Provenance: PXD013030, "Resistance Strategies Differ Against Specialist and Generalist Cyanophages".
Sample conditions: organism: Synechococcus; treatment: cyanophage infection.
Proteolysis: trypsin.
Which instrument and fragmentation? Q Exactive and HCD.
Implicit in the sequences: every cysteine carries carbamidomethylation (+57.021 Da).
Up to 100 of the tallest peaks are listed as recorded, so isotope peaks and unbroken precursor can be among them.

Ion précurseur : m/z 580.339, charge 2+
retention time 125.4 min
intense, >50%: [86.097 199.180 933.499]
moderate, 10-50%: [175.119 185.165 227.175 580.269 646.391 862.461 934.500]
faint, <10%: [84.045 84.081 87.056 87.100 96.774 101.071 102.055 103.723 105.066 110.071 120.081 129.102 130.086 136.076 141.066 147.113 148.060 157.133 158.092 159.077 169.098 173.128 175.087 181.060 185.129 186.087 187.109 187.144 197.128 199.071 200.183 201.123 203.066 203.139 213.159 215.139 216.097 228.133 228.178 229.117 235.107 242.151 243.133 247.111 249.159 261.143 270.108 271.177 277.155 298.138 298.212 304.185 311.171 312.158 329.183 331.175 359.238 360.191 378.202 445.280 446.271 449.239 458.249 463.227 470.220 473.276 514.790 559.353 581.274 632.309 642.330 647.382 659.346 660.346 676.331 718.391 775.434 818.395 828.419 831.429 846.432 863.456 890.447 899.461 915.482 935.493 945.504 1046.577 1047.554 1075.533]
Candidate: IIASESISAIR
Estimated confidence: 99%
Competing matches: none close
Elemental formula: C50H90N14O17 | Calculated mass: 1158.6608 Da | Explained intensity: 65% | Bonds covered: 9 of 10 | Measured neutral mass: 1158.663 Da
Explained peaks: E-H2O immonium (84.045); L/I immonium (86.097); L/I immonium 13C (87.100); E immonium (102.055); internal AS-H2O (141.066); internal IA-CO (157.133); y1-NH3 (158.092); internal AS (159.077); internal SI-CO (173.128); y1 (175.119); internal IA (185.129); a2 (199.180); a2 13C (200.183); internal SI (201.123); b2 (227.175); b2 13C (228.178); y2-NH3 (271.177); b3 (298.212); y3 (359.238); y4 (446.271); y9-H2O^2+ (458.249); y10-H2O^2+ (514.790); y5 (559.353); y6 (646.391); y7 (775.434); y8 (862.461); y8 13C (863.456); y9-H2O (915.482); y9 (933.499); y9 13C (934.500); y10 (1046.577)